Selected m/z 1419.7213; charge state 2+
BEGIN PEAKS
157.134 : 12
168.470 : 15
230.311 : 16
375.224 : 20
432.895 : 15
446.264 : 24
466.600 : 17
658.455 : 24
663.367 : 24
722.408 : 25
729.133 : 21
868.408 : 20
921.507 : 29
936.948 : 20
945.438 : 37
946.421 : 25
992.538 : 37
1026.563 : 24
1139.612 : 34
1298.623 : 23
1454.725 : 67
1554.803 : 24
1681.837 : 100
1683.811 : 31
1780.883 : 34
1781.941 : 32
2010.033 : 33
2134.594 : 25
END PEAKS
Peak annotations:
y3+	375.224
y4+	446.264
y6+	722.408
y8+	921.507
y9+	992.538
y10+	1139.612
y15+	1681.837
b9+	945.438
Candidates:
1. AGLTLDQMDLVEVNEAFAAQYLAVEK (90%)
PTMs: none
Formula: C126H200N30O42S
Cleavages seen: 8 of 25
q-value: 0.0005
Protein's organism: Bdellovibrio bacteriovorus
Measured neutral mass: 2837.428 Da
Residues the ladder does not order: A1-D9, L10-V11, E12-A16, A19-Q20, Y21-L22, V24-K26

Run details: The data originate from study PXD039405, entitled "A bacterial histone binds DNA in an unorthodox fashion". Sample details: organism: Bdellovibrio bacteriovorus; material: cells; extract: whole cell extract; method: Q Exactive, HCD, 120 min gradient. The peptides result from digestion with trypsin. Fragmentation = HCD.